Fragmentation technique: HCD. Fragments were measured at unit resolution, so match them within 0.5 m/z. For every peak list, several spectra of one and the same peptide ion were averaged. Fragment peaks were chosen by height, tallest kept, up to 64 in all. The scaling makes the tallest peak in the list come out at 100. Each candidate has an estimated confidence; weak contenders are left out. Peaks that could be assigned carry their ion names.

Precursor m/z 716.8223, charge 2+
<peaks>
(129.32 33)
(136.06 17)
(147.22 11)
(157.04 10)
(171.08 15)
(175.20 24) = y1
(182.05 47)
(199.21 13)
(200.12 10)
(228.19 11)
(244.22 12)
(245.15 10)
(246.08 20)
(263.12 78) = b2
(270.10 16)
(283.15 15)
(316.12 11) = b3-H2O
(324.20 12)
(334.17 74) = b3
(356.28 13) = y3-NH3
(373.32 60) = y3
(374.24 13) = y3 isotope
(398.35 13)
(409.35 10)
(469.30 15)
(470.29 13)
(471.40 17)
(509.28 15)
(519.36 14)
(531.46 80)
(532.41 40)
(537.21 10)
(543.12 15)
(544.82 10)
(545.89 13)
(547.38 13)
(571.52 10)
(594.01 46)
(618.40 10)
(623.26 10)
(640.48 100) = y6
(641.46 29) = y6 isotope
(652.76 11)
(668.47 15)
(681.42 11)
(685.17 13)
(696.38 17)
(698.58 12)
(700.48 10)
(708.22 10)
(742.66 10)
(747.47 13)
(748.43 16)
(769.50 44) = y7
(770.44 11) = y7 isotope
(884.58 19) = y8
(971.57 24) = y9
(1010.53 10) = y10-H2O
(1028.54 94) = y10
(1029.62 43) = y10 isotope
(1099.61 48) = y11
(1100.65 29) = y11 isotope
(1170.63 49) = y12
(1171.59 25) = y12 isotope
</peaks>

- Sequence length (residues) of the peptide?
  The peptide is 14 residues long.

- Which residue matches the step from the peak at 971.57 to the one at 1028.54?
  The gap equals 56.97 and corresponds to glycine (G), which has a residue mass of 57.02.

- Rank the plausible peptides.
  {"DM[Oxidation]AAGSDEPGLPTR": "secure"}

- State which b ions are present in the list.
  b2 and b3.

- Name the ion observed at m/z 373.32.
  The peak at m/z 373.32 is assigned to y3, which represents the last 3 residues (PTR), charge 1+.